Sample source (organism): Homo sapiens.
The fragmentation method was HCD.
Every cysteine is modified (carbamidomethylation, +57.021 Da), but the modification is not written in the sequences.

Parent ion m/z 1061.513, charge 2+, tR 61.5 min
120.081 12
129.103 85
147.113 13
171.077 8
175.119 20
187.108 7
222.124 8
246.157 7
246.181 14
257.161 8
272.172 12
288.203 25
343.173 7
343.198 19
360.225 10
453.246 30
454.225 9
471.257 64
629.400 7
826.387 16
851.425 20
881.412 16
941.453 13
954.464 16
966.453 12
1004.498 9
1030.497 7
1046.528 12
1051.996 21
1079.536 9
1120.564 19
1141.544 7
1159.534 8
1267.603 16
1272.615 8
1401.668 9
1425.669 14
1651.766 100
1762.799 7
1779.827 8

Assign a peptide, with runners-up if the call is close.
DVKQPEGTGMIDEEFTVAR (0.99)

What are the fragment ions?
{"y1 +R": 175.119, "y2 +A": 246.157, "y7": 851.425, "y8 +D": 966.453, "y9 +I": 1079.536, "y11 +GM": 1267.603, "y13 +GT": 1425.669, "y15 +PE": 1651.766, "y15 2+": 826.387, "y16 +Q": 1779.827, "y17 2+ +K": 954.464, "b3 +DVK": 343.198, "b4 +Q": 471.257, "y16-NH3": 1762.799, "y16-H2O 2+": 881.412, "b4-H2O": 453.246, "a2": 187.108, "internal KQ": 257.161, "imm F": 120.081}

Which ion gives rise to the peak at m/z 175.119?
m/z 175.119 is y1: the last residue (R), charge 1+.

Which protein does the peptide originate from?
Kinesin-1 heavy chain (KIF5B, P33176), residues 573 to 591.